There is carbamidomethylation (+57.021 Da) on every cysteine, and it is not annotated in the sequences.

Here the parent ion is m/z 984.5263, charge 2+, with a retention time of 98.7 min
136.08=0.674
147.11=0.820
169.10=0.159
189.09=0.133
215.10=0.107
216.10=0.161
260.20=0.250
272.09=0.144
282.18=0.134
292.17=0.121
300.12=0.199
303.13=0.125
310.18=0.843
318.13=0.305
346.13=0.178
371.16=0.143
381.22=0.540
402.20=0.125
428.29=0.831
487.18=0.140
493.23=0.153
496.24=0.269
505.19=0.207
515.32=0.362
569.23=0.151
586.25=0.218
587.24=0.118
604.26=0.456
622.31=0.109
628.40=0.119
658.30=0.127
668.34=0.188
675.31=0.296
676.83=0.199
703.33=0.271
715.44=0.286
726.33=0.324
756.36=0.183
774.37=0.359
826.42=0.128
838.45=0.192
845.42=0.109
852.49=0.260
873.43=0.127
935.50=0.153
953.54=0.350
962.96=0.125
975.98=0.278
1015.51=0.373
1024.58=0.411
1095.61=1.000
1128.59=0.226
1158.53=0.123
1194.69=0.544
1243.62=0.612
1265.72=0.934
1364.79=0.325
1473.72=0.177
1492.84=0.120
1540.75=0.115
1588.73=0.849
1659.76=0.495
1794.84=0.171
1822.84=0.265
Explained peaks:
* 147.11 = y1 +K
* 260.20 = y2 +L
* 428.29 = y4 +PA
* 515.32 = y5 +S
* 628.40 = y6 +L
* 715.44 = y7 +S
* 852.49 = y8 +H
* 953.54 = y9 +T
* 1024.58 = y10 +A
* 1095.61 = y11 +A
* 1194.69 = y12 +V
* 1265.72 = y13 +A
* 1364.79 = y14 +V
* 1492.84 = y15 +Q
* 215.10 = b2 +VN[Deamidated]
* 604.26 = b6
* 703.33 = b7 +V
* 774.37 = b8 +A
* 873.43 = b9 +V
* 1015.51 = b11 +AA
* 1540.75 = b16
* 371.16 = b4-H2O
* 586.25 = b6-H2O
* 587.24 = b6-NH3
* 756.36 = b8-H2O
* 169.10 = internal PA
* 216.10 = internal SQ
* 282.18 = internal PAL
* 303.13 = internal SSQ
* 402.20 = internal SSQV
Top candidate: VN[Deamidated]SSSQVAVAATHSLSPALK - 0.98
Molecular formula: C84H142N24O30
Theoretical neutral mass: 1967.0324 Da
Precursor mass error: +2.9 ppm
Bonds covered: 15 of 19
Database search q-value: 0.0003
Organism: Caenorhabditis elegans
Residues whose order the peaks leave open: V1-N2, P17-A18

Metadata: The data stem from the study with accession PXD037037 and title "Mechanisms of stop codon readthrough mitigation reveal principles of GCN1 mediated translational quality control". Organisms in this study: Caenorhabditis elegans and Homo sapiens. Digestion: trypsin. Mass spectrometer: Q Exactive HF. Fragmentation method: HCD.